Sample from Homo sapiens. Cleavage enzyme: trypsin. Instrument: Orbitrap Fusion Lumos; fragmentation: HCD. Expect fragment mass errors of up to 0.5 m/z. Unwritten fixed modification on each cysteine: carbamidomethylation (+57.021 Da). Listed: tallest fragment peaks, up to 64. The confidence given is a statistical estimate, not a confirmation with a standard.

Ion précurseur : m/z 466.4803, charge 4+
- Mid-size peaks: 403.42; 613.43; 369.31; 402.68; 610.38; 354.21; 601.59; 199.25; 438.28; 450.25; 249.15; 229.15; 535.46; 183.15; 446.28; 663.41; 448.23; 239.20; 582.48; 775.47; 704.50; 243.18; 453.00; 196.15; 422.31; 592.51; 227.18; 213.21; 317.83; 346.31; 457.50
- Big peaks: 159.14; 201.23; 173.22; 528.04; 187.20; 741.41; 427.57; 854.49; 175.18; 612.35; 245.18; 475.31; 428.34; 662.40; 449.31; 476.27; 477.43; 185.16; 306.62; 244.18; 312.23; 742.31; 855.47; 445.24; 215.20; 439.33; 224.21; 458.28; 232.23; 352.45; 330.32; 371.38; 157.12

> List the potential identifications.
1. KSMEWFTVIEHYHR, 99%

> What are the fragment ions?
W immonium = 159.14, y1 = 175.18, y2 = 312.23, y8+++ = 352.45, a4 = 448.23, y3 = 475.31, y8++ = 528.04, y9-H2O++ = 592.51, y9++ = 601.59, y4 = 612.35, y4 iso1 = 613.43, b5 = 662.40, b5 iso1 = 663.41, y5 = 741.41, y5 iso1 = 742.31, y6 = 854.49, y6 iso1 = 855.47

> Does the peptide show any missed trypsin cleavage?
1 in total, after K1.

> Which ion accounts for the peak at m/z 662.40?
mz=662.40; ion=b5; description=the first 5 residues (KSMEW), charge 1+

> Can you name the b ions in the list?
b5.

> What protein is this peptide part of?
Myosin-binding protein C, slow-type (MYBPC1, Q00872), residues 974 to 987.